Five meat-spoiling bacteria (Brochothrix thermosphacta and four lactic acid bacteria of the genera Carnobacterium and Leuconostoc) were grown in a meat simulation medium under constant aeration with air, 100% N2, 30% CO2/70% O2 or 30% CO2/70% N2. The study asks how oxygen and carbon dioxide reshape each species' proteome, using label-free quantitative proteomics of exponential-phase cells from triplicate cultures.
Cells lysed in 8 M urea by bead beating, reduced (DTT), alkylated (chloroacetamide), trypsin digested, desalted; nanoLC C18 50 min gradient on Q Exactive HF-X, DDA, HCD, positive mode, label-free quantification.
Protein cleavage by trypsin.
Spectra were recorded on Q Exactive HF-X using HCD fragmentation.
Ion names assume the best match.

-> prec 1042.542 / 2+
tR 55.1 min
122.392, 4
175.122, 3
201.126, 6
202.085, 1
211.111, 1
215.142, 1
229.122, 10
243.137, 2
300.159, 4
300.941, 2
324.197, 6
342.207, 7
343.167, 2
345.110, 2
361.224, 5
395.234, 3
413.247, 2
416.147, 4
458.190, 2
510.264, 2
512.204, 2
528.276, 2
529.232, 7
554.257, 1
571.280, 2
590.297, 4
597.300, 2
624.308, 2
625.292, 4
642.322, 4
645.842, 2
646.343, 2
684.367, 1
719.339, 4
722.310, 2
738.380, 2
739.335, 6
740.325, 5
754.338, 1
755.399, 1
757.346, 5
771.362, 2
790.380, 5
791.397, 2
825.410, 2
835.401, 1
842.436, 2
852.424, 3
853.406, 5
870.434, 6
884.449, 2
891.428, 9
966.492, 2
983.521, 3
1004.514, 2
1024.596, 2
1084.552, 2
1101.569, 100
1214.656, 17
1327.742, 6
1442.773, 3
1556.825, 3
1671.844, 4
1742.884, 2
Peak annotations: {"y1 +R": 175.122, "y3 +SV": 361.224, "y5 +ND": 590.297, "y6 +E": 719.339, "y7 +A": 790.380, "y8 +T": 891.428, "y9 +I": 1004.514, "y10 +P": 1101.569, "y11 +L": 1214.656, "y12 +L": 1327.742, "y13 +D": 1442.773, "y14 +N": 1556.825, "y15 +D": 1671.844, "y16 +A": 1742.884, "b2 +EV": 229.122, "b3 +L": 342.207, "b4 +A": 413.247, "b5 +D": 528.276, "b6 +N": 642.322, "b7 +D": 757.346, "b8 +L": 870.434, "b9 +L": 983.521, "y10-NH3": 1084.552, "b2-H2O": 211.111, "b3-H2O": 324.197, "b4-H2O": 395.234, "b5-H2O": 510.264, "b6-H2O": 624.308, "b6-NH3": 625.292, "b7-H2O": 739.335, "b7-NH3": 740.325, "b8-H2O": 852.424, "b8-NH3": 853.406, "b9-NH3": 966.492, "a2": 201.126, "a8": 842.436, "IT internal": 215.142, "LAD internal": 300.159, "NDL internal": 343.167, "DND internal": 345.110, "ADND internal": 416.147}
Candidate: EVLADNDLLPITAENDSVR
Confidence in the match: firm
Monoisotopic mass: 2083.0433 Da
Share of listed intensity explained: 85%
Bonds covered: 15 of 18
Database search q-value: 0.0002
Residues whose order the peaks leave open: E1-V2, N15-D16, S17-V18